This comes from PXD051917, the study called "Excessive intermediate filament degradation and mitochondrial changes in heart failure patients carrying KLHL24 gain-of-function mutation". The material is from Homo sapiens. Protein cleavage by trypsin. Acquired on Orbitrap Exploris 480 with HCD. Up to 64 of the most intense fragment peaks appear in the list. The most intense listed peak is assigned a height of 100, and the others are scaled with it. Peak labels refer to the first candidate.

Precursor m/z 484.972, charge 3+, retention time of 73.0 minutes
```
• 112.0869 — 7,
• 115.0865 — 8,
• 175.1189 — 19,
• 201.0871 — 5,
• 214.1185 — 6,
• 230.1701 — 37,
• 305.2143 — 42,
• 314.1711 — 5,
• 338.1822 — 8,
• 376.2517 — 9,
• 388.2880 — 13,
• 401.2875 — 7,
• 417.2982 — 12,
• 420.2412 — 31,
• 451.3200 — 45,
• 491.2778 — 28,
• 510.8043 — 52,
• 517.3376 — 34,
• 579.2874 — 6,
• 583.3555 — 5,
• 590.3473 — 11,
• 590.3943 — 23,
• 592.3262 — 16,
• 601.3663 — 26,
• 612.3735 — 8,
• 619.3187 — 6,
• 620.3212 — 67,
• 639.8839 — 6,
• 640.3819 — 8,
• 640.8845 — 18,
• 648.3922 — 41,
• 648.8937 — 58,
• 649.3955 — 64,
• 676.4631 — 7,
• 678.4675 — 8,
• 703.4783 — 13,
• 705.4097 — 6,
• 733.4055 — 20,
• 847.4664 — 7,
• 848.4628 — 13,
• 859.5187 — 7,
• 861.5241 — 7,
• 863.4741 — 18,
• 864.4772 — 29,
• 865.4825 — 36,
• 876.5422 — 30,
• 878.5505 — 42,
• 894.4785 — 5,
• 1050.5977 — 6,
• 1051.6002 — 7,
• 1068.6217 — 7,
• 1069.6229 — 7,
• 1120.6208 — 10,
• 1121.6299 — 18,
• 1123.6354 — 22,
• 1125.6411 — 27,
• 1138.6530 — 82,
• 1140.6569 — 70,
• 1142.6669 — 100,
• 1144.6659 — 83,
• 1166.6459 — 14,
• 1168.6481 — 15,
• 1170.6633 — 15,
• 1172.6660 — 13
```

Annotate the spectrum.
immonium R-17 = 112.0869, intact tag = 305.2143, y4^2+ = 417.2982, b1 = 420.2412, y1 = 451.3200, b2 = 491.2778, y6^2+ = 517.3376, y2-17 = 590.3943, a3 = 592.3262, b3 = 620.3212, y3-17 = 703.4783, a4 = 705.4097, b4 = 733.4055

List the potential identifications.
[TMTpro]-DAEILRK[TMTpro]
Chance of being right: 95%

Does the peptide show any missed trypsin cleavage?
Cleavage was missed after R6, for a total of 1.

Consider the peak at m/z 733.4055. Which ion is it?
Identity of m/z 733.4055: b4 - the first 4 residues (DAEI), charge 1+.

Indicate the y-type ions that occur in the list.
y1, y4 and y6.

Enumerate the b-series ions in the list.
b1, b2, b3 and b4.